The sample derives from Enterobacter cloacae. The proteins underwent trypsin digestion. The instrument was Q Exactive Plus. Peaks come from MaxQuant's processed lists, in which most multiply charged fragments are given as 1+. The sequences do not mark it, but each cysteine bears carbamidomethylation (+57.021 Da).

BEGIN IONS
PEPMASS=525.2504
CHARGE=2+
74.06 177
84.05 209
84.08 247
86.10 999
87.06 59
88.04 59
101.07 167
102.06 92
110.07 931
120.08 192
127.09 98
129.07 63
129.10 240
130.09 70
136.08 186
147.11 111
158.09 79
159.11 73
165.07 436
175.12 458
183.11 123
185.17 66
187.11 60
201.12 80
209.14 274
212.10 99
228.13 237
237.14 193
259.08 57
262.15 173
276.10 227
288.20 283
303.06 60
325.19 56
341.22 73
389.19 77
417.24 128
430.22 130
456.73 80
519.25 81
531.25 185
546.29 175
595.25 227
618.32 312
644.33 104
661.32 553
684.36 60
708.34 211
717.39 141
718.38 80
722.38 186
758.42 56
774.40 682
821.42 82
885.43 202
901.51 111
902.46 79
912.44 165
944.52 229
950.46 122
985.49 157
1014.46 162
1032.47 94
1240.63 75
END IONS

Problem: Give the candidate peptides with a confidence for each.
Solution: M(ox)QLDEELR
Posterior probability: 99%

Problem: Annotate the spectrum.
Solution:
| m/z | ion |
|---|---|
| 84.05 | imm E-H2O |
| 86.10 | imm L/I |
| 88.04 | imm D |
| 101.07 | imm Q |
| 102.06 | imm E |
| 158.09 | y1-NH3 |
| 175.12 | y1 |
| 212.10 | b2-CH4SO |
| 259.08 | b2-NH3 |
| 276.10 | b2 |
| 288.20 | y2 |
| 325.19 | b3-CH4SO |
| 389.19 | b3 |
| 417.24 | y3 |
| 546.29 | y4 |
| 661.32 | y5 |
| 774.40 | y6 |
| 885.43 | y7-NH3 |
| 902.46 | y7 |